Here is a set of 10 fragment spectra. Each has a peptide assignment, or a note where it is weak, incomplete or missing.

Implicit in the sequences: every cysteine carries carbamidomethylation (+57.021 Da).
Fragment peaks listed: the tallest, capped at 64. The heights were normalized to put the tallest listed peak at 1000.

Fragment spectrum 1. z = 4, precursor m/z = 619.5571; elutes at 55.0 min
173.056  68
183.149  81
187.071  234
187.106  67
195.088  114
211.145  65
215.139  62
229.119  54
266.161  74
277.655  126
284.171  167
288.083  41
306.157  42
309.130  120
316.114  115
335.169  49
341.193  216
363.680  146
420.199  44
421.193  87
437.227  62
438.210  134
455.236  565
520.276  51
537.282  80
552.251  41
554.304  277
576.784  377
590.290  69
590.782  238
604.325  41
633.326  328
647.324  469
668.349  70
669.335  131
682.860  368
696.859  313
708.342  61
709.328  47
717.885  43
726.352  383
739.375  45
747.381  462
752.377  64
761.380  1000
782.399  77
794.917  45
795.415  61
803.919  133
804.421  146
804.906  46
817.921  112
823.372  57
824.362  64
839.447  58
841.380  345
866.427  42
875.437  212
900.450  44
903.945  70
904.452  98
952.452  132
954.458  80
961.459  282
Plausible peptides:
* GEELFTGVVPILVELDGDVNGHK and a calcium ion in place of two protons (+37.947 Da), position not fixed by the fragments: 40%
Peaks accounted for:
187.071  b2
266.161  y2-H2O
277.655  y5²⁺
284.171  y2
288.083  internal DGD
309.130  internal NGH
316.114  b3
335.169  y6²⁺
341.193  y3
363.680  y7²⁺
421.193  y8²⁺
437.227  y4-H2O
438.210  y4-NH3
455.236  y4
537.282  y5-NH3
554.304  y5
590.290  internal PILVE[+37.9469]
669.335  y6
708.342  y7-H2O
709.328  y7-NH3
726.352  y7
823.372  y8-H2O
841.380  y8
954.458  y9

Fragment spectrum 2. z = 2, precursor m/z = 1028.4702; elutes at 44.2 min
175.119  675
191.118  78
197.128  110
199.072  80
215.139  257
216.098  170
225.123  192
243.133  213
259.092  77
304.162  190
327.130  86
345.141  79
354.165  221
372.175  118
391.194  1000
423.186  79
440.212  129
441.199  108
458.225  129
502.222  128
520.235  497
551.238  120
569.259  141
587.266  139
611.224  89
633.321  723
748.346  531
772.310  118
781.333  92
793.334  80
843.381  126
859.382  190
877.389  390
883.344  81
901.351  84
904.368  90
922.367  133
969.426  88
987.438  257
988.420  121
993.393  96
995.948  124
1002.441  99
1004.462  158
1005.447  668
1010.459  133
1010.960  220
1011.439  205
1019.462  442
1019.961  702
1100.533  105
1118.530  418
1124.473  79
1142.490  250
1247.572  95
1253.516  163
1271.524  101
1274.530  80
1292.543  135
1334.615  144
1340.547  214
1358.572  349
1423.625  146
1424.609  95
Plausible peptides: unassigned

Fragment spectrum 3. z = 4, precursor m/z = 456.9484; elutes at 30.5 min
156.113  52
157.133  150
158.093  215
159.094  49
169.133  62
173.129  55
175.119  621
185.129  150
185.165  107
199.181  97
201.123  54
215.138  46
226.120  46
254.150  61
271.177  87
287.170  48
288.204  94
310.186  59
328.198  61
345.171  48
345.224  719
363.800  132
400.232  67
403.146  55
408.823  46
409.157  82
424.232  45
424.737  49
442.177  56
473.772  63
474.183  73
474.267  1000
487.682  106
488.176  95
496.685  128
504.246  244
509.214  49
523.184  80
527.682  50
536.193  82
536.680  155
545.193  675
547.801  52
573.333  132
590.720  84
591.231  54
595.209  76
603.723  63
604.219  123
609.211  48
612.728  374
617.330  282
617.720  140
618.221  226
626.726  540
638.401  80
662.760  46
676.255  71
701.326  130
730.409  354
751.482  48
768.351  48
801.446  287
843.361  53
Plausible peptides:
* NKDQGTYEDYVEGLR plus a calcium ion in place of two protons (+37.947 Da), site not determined: 90%
Peaks accounted for:
158.093  y1-NH3
159.094  y1-NH3 iso1
175.119  y1
226.120  b2-NH3
271.177  y2-NH3
287.170  y5²⁺
288.204  y2
328.198  y3-NH3
345.224  y3
474.267  y4
487.682  b8²⁺
536.193  b9-H2O²⁺
536.680  b9-NH3²⁺
545.193  b9²⁺
573.333  y5
617.720  b10-H2O²⁺
626.726  b10²⁺
676.255  b11²⁺

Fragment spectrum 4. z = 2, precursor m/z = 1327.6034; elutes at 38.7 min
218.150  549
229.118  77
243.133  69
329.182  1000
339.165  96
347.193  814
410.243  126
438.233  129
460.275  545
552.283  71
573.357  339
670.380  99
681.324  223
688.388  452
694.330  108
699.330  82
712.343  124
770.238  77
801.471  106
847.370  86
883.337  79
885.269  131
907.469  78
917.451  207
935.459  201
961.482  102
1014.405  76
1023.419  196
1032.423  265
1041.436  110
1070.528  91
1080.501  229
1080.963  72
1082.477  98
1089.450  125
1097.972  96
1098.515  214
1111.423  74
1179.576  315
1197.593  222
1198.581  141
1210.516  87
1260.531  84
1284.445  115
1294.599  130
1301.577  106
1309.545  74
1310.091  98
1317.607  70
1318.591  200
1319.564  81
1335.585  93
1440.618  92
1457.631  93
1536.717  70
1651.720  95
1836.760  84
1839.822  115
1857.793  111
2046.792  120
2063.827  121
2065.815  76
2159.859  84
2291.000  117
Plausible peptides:
* EGLGVNEVHYVDNQDCIDLIEAK with an aluminium ion in place of three protons (+23.958 Da); the site is not settled: 90%
Peaks accounted for:
218.150  y2
229.118  internal EV
243.133  internal IE
329.182  y3-H2O
339.165  b4-H2O
347.193  y3
438.233  b5-H2O
460.275  y4
552.283  b6-H2O
573.357  y5
670.380  y6-H2O
681.324  b7-H2O
688.388  y6
699.330  b7
801.471  y7
847.370  b15²⁺
907.469  a9
917.451  b9-H2O
935.459  b9
1032.423  b18-H2O²⁺
1041.436  b18²⁺
1070.528  a10
1080.501  b10-H2O
1089.450  b19-NH3²⁺
1097.972  b19²⁺
1098.515  b10
1179.576  b11-H2O
1197.593  b11
1210.516  b21-NH3²⁺
1318.591  precursor-H2O²⁺
1319.564  b12-NH3
1457.631  y12
2063.827  b18-H2O
2291.000  b20-NH3

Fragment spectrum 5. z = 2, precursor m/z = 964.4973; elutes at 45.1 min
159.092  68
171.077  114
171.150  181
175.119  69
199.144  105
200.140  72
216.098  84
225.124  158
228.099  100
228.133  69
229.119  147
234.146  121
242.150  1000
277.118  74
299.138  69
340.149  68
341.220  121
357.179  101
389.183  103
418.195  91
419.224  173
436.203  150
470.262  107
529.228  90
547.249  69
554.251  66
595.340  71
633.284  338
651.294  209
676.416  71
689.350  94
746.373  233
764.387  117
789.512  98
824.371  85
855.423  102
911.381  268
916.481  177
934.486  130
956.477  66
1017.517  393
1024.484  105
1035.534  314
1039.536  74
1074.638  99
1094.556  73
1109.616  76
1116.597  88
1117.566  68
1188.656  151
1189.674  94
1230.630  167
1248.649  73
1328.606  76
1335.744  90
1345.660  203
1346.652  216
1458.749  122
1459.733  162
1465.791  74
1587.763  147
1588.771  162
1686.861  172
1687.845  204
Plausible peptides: none found

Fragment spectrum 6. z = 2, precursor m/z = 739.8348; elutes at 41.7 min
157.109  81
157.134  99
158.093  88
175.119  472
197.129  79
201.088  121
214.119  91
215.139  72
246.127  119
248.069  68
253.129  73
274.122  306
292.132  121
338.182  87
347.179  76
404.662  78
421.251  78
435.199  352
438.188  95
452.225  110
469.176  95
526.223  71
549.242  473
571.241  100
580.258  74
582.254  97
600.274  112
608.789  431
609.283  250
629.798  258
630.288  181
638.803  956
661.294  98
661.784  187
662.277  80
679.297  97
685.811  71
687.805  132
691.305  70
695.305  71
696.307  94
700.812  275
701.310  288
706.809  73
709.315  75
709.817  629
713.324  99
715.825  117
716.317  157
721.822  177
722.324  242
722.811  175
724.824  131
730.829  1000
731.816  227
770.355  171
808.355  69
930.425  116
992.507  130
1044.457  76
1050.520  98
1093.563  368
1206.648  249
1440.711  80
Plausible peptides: unassigned

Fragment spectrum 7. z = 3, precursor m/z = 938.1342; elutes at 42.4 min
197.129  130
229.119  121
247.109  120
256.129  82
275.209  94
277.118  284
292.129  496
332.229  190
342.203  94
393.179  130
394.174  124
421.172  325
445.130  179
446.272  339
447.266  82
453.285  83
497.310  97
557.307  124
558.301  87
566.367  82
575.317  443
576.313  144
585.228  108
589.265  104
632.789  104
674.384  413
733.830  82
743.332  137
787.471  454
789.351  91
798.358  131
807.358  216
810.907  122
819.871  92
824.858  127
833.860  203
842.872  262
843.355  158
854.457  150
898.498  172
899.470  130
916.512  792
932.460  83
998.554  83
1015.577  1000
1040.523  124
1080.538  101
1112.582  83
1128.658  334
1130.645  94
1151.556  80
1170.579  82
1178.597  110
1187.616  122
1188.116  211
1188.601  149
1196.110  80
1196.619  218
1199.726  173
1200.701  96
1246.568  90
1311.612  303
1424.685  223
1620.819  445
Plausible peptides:
* SGFEPASLKEEVGEEAIVELVENGKK, carrying an aluminium ion in place of three protons (+23.958 Da) at an undetermined site: 90%
Peaks accounted for:
229.119  internal EV
256.129  internal PAS
275.209  y2
277.118  internal FE
292.129  b3
332.229  y3
342.203  internal IVE
393.179  a4
421.172  b4
446.272  y4
497.310  internal PASLK
557.307  y5-H2O
575.317  y5
589.265  b6
674.384  y6
733.830  b14-H2O²⁺
787.471  y7
798.358  b15-H2O²⁺
807.358  b15²⁺
833.860  b16-H2O²⁺
842.872  b16²⁺
898.498  y8-H2O
899.470  b9-H2O
916.512  y8
932.460  precursor-NH3³⁺
998.554  y9-NH3
1015.577  y9
1112.582  y20²⁺
1128.658  y10
1187.616  y22-H2O²⁺
1188.116  y22-NH3²⁺
1196.619  y22²⁺

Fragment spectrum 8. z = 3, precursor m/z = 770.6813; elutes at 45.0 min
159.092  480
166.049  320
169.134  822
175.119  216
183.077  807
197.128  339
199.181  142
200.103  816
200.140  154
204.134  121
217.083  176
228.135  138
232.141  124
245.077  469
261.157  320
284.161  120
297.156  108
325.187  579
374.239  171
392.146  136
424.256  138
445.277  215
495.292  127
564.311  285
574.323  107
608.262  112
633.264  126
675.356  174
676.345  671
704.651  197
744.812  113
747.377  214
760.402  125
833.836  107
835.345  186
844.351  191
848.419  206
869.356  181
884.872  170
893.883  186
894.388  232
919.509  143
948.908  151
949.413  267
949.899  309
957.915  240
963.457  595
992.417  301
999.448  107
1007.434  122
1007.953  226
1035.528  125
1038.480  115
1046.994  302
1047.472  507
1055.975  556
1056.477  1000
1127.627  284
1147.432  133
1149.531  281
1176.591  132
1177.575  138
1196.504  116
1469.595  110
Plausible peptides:
* AQPVQVAEGSEPDGFWEALGGK + a calcium ion in place of two protons (+37.947 Da) (site open): 90%
Peaks accounted for:
159.092  imm(W)
183.077  b2-NH3
200.103  b2
204.134  y2
228.135  internal LGG
261.157  y3
297.156  b3
325.187  internal QPV
374.239  y4
424.256  internal PVQV
445.277  y5
495.292  internal PVQVA
574.323  y6
760.402  y7
835.345  y16-H2O²⁺
844.351  y16²⁺
884.872  y17-H2O²⁺
893.883  y17²⁺
894.388  y17²⁺ iso1
948.908  y18-H2O²⁺
949.413  y18-H2O²⁺ iso1
957.915  y18²⁺
1047.472  y20-NH3²⁺
1055.975  y20²⁺
1056.477  y20²⁺ iso1
1469.595  y14-H2O

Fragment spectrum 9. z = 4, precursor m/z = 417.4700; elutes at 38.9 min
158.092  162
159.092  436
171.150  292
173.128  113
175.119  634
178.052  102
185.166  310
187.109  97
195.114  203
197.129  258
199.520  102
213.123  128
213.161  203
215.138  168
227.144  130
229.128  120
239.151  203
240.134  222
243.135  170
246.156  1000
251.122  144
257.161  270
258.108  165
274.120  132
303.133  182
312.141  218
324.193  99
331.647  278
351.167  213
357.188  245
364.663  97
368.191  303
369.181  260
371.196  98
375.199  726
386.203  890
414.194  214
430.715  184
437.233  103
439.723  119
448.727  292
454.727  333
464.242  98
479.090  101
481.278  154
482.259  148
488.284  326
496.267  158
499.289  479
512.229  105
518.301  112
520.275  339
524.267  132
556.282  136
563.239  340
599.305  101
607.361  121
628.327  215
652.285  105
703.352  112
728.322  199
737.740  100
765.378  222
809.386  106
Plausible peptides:
* KQELELVVSELEAR + an aluminium ion in place of three protons (+23.958 Da) (site open): 90%
Peaks accounted for:
158.092  y1-NH3
175.119  y1
185.166  internal LV-CO
187.109  internal VS
213.161  internal LV
215.138  internal EL-CO
229.128  y2-NH3
239.151  b2-H2O
240.134  b2-NH3
243.135  internal EL
246.156  y2
257.161  b2
258.108  internal QE
312.141  y5-H2O²⁺
357.188  y3-H2O
364.663  y6²⁺
368.191  b3-H2O
369.181  b3-NH3
371.196  internal QEL
375.199  y3
386.203  b3
414.194  y7²⁺
454.727  y8-H2O²⁺
481.278  b4-H2O
482.259  b4-NH3
488.284  y4
499.289  b4
520.275  y9²⁺
628.327  b5
728.322  y6

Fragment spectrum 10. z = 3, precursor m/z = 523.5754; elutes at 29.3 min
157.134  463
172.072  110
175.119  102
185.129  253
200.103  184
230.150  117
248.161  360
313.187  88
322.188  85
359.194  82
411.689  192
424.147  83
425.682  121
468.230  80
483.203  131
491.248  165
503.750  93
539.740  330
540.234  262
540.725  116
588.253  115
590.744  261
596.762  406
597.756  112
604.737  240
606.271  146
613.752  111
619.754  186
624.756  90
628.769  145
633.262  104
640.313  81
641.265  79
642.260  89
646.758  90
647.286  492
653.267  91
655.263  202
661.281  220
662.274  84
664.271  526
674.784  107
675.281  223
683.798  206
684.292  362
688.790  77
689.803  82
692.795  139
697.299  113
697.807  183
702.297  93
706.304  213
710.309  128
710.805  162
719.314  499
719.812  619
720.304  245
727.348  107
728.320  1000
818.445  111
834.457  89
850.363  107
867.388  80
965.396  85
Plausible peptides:
* IAQLEEQLDNETK, carrying a calcium ion in place of two protons (+37.947 Da) at an undetermined site: 90%
Peaks accounted for:
157.134  a2
185.129  b2
200.103  internal AQ
230.150  y2-H2O
248.161  y2
313.187  b3
359.194  y3-H2O
491.248  y4
606.271  y5
628.769  y10²⁺
683.798  y11-H2O²⁺
684.292  y11-NH3²⁺
692.795  y11²⁺
719.314  y12-H2O²⁺
719.812  y12-NH3²⁺
728.320  y12²⁺
850.363  b7

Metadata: The sample originates from Homo sapiens. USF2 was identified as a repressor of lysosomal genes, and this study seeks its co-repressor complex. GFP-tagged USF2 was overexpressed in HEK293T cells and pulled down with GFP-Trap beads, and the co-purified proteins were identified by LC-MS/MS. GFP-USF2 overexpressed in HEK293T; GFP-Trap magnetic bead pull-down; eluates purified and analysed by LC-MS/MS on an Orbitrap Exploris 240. Experimental condition: strain: HEK293T; material: cells; genotype: overexpression of GFP-USF2; treatment: GFP-Trap pull-down (bait GFP-USF2); extract: GFP-Trap eluate. The proteins had been digested by trypsin. Instrument: Orbitrap Exploris 240; fragmentation: HCD.